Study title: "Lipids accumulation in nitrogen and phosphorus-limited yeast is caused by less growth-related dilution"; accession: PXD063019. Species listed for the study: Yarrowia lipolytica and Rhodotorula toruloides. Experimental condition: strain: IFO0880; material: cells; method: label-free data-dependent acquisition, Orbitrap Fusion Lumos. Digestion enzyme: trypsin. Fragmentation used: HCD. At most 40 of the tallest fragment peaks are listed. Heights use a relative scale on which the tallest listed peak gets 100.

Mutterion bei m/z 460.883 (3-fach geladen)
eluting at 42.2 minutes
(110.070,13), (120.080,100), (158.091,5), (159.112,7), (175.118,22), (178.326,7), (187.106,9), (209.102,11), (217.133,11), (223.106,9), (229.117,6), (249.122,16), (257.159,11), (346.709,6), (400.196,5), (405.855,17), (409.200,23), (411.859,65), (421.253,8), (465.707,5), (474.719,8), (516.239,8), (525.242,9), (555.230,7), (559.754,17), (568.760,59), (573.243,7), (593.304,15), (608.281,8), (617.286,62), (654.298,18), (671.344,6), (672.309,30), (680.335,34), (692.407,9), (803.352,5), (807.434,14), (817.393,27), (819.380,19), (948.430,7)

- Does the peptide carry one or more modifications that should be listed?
  No modification to report.

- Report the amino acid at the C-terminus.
  It is arginine (R).

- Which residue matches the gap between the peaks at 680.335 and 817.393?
  The residue mass of histidine (H) is 137.059, which matches the gap of 137.058.

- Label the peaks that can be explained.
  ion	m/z
y1	175.12
y3	421.25
y5	593.30
y6	680.34
y7	817.39
y7++	409.20
y8	948.43
y8++	474.72
y9++	525.24
y10++	568.76
y11++	617.29
y11+++	411.86
y1-NH3	158.09
y2-NH3	257.16
y7-H2O++	400.20
y9-H2O++	516.24
y10-H2O++	559.75
y11-H2O++	608.28
a2	217.13
imm H	110.07
imm F	120.08

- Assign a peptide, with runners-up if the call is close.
  FPSTMHSGDFVR
Estimated confidence: confident